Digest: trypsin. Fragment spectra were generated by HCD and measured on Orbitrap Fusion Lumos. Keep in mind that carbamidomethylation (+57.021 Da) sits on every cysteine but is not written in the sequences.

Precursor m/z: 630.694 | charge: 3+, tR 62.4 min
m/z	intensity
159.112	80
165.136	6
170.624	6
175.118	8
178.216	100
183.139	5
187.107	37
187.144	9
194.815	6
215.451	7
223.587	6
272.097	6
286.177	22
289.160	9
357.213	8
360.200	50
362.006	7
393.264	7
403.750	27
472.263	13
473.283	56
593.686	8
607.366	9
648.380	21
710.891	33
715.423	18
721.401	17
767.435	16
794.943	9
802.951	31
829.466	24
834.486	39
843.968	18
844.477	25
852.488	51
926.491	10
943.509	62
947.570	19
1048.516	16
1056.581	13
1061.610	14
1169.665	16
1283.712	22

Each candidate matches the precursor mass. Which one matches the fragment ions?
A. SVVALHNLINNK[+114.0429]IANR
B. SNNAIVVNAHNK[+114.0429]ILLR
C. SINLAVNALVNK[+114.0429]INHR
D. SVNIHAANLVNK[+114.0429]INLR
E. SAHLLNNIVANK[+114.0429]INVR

A, that is, SVVALHNLINNK[+114.0429]IANR. Per candidate, the matched b and y ions number 23 for A, 1 for B, 1 for C, 3 for D and 1 for E.

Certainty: confident
Fragment assignments:
ion	m/z
y1	175.118
y2	289.160
y3	360.200
y4	473.283
y5	715.423
y6	829.466
y7	943.509
y7++	472.263
y8	1056.581
y9	1169.665
y10	1283.712
y11++	710.891
y12++	767.435
y13++	802.951
y14++	852.488
b2	187.107
b3	286.177
b4	357.213
b6	607.366
b7	721.401
b8	834.486
b9	947.570
b10	1061.610
y7-NH3	926.491
y14-NH3++	843.968
a2	159.112
y14-NH3++ 13C	844.477